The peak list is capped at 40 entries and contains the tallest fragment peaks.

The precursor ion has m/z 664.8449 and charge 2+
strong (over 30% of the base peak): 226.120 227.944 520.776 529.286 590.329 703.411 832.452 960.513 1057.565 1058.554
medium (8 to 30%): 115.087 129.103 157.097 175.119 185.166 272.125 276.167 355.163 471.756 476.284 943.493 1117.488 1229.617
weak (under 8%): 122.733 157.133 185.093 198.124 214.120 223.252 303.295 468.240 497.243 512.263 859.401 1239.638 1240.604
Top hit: VGDPQELNSITR - 99%
Elemental formula: C55H93N17O21; Backbone bonds with an ion: 10 of 11; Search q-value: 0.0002; Precursor neutral mass: 1327.675 Da; Residues the ladder does not order: S9-I10
Labelled peaks: 129.10: a2 | 157.10: b2 | 175.12: y1 | 198.12: int(PQ-CO) | 226.12: int(PQ) | 272.13: b3 | 276.17: y2 | 355.16: int(PQE) | 471.76: y8-H2O(2+) | 476.28: y4 | 520.78: y9-NH3(2+) | 529.29: y9(2+) | 590.33: y5 | 703.41: y6 | 832.45: y7 | 943.49: y8-NH3 | 960.51: y8 | 1057.57: y9 | 1229.62: y11

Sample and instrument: Organisms in this study: Mus musculus and Heterocephalus glaber. Digestion was done with trypsin. The measurements used Orbitrap Exploris 480 as the mass spectrometer and HCD for fragmentation.